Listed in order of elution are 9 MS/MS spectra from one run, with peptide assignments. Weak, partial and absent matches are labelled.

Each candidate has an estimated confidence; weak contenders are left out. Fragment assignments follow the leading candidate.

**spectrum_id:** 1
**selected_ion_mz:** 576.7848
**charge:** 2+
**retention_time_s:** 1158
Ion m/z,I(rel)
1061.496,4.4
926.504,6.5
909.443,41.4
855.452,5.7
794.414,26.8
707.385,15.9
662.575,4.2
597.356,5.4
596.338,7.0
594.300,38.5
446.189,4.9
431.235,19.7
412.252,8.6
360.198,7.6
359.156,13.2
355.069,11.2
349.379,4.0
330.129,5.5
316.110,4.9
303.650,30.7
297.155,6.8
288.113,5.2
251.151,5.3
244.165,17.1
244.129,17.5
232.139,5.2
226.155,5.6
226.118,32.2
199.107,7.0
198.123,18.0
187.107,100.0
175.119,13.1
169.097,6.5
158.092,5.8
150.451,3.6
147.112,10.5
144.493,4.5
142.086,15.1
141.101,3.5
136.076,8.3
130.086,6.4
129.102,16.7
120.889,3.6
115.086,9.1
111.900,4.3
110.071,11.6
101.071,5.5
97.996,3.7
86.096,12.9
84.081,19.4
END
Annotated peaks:
86.096	imm(L/I)
101.071	imm(Q)
136.076	imm(Y)
158.092	y1-NH3+
175.119	y1+
226.118	b2-H2O+
232.139	y2+
244.129	b2+
359.156	b3+
360.198	y3+
431.235	y4+
446.189	b4+
594.300	y5+
707.385	y6+
794.414	y7+
909.443	y8+
Candidates, best first: {"GK[Carboxymethyl]DSLYAQGR": 0.75, "something else": 0.25}

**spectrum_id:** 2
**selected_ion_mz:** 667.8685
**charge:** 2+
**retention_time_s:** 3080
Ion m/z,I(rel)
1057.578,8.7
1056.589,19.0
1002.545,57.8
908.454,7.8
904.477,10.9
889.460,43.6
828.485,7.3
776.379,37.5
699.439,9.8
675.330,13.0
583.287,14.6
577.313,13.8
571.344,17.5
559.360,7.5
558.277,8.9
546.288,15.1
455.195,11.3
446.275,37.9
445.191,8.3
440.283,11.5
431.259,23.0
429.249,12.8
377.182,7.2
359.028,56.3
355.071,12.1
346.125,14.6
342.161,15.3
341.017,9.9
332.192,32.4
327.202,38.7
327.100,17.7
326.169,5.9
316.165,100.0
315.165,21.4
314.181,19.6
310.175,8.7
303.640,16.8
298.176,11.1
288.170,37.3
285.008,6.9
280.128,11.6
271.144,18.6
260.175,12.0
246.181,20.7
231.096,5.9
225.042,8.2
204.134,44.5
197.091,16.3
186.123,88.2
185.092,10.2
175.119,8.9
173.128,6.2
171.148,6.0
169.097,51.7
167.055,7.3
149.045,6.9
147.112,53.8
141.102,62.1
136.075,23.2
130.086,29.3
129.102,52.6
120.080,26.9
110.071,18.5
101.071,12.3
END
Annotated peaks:
101.071	imm(Q)
120.080	imm(F)
129.102	y1-H2O+
130.086	y1-NH3+
147.112	y1+
186.123	y2-H2O+
204.134	y2+
314.181	y3-H2O+
315.165	y3-NH3+
316.165	b2-NH3+
332.192	y3+
346.125	int(TED)
429.249	b3-NH3+
431.259	y4+
445.191	int(TEDV)
446.275	b3+
546.288	y5+
559.360	b4+
675.330	y6+
776.379	y7+
889.460	y8+
904.477	b7+
1002.545	y9+
Candidates, best first: {"FK[Carbamidomethyl]LITEDVQGK": 0.50, "[Carbamidomethyl]-FKLITEDVQGK": 0.25, "something else": 0.25}

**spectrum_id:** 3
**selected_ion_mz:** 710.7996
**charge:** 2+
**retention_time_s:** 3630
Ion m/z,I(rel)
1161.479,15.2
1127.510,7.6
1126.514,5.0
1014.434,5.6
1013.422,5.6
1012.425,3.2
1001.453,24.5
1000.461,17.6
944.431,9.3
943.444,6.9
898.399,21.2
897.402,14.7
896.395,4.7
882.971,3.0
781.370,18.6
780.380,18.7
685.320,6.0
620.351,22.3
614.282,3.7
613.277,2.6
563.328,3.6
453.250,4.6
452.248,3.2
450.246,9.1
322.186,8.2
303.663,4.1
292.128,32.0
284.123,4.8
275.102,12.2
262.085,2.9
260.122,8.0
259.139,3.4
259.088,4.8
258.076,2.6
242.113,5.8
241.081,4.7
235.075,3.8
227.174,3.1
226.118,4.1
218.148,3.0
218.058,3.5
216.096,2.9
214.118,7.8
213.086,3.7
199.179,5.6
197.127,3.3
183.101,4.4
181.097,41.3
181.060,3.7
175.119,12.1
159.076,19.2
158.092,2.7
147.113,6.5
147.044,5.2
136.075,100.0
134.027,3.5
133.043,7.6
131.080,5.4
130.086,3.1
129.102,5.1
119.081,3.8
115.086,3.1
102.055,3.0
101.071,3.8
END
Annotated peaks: -
Candidates, best first: unknown

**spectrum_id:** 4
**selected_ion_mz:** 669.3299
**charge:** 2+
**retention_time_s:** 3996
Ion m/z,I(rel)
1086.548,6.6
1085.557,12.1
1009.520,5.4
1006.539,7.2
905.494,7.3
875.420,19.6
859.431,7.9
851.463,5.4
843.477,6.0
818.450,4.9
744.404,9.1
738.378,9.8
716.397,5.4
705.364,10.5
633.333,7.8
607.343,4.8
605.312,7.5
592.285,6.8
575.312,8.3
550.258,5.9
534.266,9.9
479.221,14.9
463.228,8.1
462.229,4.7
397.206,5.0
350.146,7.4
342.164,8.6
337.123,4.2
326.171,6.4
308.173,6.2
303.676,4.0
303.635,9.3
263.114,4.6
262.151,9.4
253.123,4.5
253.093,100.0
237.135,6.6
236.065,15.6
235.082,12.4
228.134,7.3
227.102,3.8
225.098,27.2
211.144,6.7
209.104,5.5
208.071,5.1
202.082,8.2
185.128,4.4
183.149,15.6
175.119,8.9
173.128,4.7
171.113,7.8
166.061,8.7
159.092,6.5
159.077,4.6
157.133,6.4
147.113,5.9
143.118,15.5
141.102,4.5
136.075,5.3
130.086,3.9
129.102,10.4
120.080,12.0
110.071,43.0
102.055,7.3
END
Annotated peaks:
102.055	imm(E)
175.119	y1+
202.082	b2+
262.151	y2+
592.285	y5+
705.364	y6+
818.450	y7+
905.494	y8+
1006.539	y9+
Candidates, best first: {"NSETSILQAMSR isolated at M+1": 0.90}

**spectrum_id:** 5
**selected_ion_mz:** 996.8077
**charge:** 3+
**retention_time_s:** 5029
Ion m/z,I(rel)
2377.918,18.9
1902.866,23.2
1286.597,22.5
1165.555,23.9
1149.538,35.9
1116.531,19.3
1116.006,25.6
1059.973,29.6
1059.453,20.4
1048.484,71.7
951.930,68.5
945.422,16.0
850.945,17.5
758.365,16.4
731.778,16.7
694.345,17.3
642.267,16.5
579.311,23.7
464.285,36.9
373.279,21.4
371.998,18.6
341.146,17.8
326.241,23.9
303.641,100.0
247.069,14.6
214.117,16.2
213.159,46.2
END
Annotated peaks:
213.159	int(VI)
214.117	int(NV)
341.146	int(PNE)
464.285	y4+
579.311	y5+
642.267	b7-NH3+
694.345	y6+
758.365	b8+
951.930	y16++
1048.484	y9+
1116.006	y19++
1149.538	y10+
1165.555	y20++
1286.597	y11+
1902.866	y16+
Candidates, best first: {"TGLGSENVISQPNEFEHTPQEDDLGFK": 0.90}
Mass error: +7.6 ppm

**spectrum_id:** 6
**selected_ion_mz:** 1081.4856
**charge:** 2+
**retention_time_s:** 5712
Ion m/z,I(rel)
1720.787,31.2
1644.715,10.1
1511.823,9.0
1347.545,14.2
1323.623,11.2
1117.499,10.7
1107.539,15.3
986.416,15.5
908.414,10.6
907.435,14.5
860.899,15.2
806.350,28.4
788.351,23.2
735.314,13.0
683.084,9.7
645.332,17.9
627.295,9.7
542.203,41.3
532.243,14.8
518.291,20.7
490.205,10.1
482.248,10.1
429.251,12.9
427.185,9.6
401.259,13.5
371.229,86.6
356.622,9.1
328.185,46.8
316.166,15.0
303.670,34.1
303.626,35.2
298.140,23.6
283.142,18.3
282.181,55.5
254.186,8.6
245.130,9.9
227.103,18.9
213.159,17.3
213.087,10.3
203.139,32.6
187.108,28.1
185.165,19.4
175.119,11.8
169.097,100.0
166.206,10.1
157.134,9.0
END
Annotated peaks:
203.139	y2+
282.181	int(PAL)
298.140	int(PEA)
316.166	int(AFP)
371.229	y4+
429.251	int(FPAL)
490.205	b4+
518.291	y5+
735.314	b7+
788.351	b8-H2O+
806.350	b8+
1117.499	b11+
1347.545	b13+
Candidates, best first: {"TDK[Carboxymethyl]SSASAPDVDDPEAFPALA": 0.35, "something else": 0.65}

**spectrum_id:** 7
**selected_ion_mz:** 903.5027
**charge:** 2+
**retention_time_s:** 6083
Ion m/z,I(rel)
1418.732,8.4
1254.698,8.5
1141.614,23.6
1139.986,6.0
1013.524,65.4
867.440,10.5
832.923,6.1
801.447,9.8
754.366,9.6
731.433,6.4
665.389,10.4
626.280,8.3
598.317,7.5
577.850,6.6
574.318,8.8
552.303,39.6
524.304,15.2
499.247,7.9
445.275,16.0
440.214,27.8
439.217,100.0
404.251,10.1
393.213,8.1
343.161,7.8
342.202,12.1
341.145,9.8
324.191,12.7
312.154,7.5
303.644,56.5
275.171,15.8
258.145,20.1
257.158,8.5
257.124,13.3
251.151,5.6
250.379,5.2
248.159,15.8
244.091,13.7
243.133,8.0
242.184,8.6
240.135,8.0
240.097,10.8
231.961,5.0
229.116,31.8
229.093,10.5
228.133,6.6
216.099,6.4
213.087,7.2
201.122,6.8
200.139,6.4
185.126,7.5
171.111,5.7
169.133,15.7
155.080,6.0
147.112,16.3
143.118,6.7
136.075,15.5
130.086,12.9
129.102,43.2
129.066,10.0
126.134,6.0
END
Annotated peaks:
129.102	y1-H2O+
130.086	y1-NH3+
143.118	int(GI-CO)
147.112	y1+
171.111	int(GI)
200.139	int(QV-CO)
201.122	a2+
213.087	int(PD)
216.099	int(DQ-CO)
228.133	int(QV)
229.116	b2+
242.184	int(LK)
244.091	int(DQ)
257.158	y2-H2O+
258.145	y2-NH3+
275.171	y2+
324.191	b3-H2O+
341.145	int(PDQ)
342.202	b3+
343.161	int(DQV)
439.217	b4+
440.214	int(PDQV)
445.275	y4+
524.304	a5+
552.303	b5+
574.318	y5+
626.280	int(PDQVEG)
665.389	b6+
801.447	y7+
1013.524	y9+
1141.614	y10+
1254.698	y11+
1418.732	b13+
Candidates, best first: {"EVID[Dehydrated]LLKPDQVEGIQK": 0.90}
Mass error: -1.4 ppm

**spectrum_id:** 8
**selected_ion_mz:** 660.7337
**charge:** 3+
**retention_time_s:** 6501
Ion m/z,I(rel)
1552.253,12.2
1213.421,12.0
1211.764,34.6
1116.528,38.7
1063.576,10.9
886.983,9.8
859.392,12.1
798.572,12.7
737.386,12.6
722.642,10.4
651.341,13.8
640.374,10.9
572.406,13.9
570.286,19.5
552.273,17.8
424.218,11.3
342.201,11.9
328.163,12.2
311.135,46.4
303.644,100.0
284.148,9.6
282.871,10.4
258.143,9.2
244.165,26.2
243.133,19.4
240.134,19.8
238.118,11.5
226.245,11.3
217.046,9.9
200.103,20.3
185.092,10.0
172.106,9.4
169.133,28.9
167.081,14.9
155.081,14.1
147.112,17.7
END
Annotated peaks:
147.112	y1+
172.106	a2+
200.103	b2+
311.135	b3-NH3+
328.163	b3+
342.201	int(IEV)
424.218	b4-NH3+
552.273	b5-H2O+
570.286	b5+
572.406	y5+
651.341	b6-H2O+
798.572	y7+
1211.764	y12+
Candidates, best first: {"QAQIEVVPSASALIIKALK isolated at M+1": 0.90}

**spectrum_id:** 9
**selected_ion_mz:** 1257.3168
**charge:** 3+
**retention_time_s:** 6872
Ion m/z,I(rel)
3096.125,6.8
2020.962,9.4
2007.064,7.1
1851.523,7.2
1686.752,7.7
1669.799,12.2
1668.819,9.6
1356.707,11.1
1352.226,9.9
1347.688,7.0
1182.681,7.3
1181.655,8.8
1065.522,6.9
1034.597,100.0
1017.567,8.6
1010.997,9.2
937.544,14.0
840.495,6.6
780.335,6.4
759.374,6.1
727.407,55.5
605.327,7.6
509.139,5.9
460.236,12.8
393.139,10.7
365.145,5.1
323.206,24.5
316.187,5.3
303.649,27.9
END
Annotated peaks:
323.206	int(PPK)
727.407	y8+
840.495	y9+
937.544	y10+
1017.567	y11-NH3+
1034.597	y11+
1181.655	y12+
1668.819	b16+
Candidates, best first: {"FTSSQTQSPTPPKPPSPSFELGLSSFPPLPGAAGNLK isolated at M+3": 0.60, "something else": 0.40}

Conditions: Organisms in this study: Caenorhabditis elegans and Homo sapiens. Enzyme used for proteolysis: trypsin. Data were collected with HCD fragmentation on Q Exactive HF.